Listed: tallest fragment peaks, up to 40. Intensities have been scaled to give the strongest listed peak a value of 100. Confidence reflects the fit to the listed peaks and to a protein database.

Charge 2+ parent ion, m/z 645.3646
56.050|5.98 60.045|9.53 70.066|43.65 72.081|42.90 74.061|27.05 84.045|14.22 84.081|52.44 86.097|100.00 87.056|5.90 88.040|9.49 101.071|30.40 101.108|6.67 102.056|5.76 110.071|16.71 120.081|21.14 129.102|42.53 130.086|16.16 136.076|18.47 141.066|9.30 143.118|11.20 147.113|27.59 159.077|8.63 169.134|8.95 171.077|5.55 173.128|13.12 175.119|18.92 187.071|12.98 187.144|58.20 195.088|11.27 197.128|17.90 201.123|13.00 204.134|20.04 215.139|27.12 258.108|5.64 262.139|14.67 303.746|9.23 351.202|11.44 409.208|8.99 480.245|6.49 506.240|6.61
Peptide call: KGANAALLAAFDK (90%)
Mods: none
Precursor mass error: +0.6 ppm
Explained intensity: 39%
Backbone bonds with an ion: 4 of 12
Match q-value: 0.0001
Protein: Glutamine-binding protein/glutamine transport system permease (FTRO_0060550, A0A3F3HFX7)
Location: 221-233
Annotation:
* 147.113 = y1
* 262.139 = y2
* 409.208 = y3
* 480.245 = y4
* 129.102 = y1-H2O
* 130.086 = y1-NH3
* 101.108 = a1
* 84.081 = immonium K-NH3
* 86.097 = immonium L/I
* 87.056 = immonium N
* 88.040 = immonium D
* 120.081 = immonium F

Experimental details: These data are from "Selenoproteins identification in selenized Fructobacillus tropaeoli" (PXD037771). The sample is from Fructobacillus tropaeoli. Experimental condition: strain: CRL 2034; material: cell-free extract; medium: MRSf; time: 24 h growth; extract: size-exclusion chromatography selenium peak fraction, trypsin digest. Proteins were proteolysed with trypsin. Spectra were recorded on Q Exactive HF using HCD fragmentation.